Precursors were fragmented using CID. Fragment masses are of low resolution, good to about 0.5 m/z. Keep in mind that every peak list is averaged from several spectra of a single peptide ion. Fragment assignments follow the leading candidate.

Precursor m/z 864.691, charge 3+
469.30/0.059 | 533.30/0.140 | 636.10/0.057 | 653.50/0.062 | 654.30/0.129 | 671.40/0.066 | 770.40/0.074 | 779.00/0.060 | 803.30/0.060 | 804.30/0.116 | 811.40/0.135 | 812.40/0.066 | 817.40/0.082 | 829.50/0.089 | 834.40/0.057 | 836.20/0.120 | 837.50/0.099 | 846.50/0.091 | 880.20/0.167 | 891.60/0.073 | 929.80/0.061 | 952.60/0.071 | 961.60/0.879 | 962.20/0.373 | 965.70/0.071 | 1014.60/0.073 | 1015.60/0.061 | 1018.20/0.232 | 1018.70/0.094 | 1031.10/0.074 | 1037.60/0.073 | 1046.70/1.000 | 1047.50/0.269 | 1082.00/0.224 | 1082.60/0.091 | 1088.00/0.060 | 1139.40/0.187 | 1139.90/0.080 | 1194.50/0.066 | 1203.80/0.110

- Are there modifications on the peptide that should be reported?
  Yes. Modification list: oxidation on M21.

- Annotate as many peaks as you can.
  y4 = 533.30; b7-NH3 = 654.30; b7 = 671.40; y12 2+ = 779.00; y6 = 811.40; y6 iso1 = 812.40; b8-NH3 = 817.40; b8 = 834.40; y13 2+ = 836.20; y14 2+ = 880.20; b16 2+ = 891.60; y15 2+ = 961.60; y16 2+ = 1018.20; y17-H2O 2+ = 1037.60; y17 2+ = 1046.70; y18 2+ = 1082.00; y19 2+ = 1139.40; y20 2+ = 1203.80

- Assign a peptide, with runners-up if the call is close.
  GEENAGLYSDQESHTYYDNPM(ox)R (near certain, 99%)

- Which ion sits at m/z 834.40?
  Ion b8 is the peak at m/z 834.40: the first 8 residues (GEENAGLY), charge 1+.

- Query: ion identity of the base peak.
  m/z 1046.70: y17 2+, the last 17 residues (GLYSDQESHTYYDNPMR), charge 2+.

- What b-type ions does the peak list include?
  b7, b8 and b16.

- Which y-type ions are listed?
  y4, y6, y12, y13, y14, y15, y16, y17, y18, y19 and y20.